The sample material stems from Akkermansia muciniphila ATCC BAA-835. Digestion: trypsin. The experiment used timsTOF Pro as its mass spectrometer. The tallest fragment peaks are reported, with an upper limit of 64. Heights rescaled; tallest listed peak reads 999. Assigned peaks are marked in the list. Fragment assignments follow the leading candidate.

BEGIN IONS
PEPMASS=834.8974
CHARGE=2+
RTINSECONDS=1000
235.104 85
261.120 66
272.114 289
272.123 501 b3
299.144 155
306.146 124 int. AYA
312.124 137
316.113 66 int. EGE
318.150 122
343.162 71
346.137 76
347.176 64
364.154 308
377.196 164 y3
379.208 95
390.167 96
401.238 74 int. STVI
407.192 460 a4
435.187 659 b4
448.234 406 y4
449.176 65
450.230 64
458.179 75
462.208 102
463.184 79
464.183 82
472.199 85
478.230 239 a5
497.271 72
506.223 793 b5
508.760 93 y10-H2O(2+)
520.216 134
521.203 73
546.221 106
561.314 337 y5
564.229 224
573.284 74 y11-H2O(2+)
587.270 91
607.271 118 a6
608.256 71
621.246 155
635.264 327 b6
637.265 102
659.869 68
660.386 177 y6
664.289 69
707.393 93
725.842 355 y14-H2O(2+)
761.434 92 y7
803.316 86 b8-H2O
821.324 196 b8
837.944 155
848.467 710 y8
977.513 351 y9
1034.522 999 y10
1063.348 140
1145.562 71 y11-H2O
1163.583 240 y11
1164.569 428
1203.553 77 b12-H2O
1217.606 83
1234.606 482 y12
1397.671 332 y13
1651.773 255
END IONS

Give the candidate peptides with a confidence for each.
  AEAYAEGESTVIAMAR (prob. 0.99)

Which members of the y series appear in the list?
y3, y4, y5, y6, y7, y8, y9, y10, y11, y12 and y13.

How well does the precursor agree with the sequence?
The computed m/z is 834.8985; the error is therefore -1.3 ppm.

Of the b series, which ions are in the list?
b3, b4, b5, b6 and b8.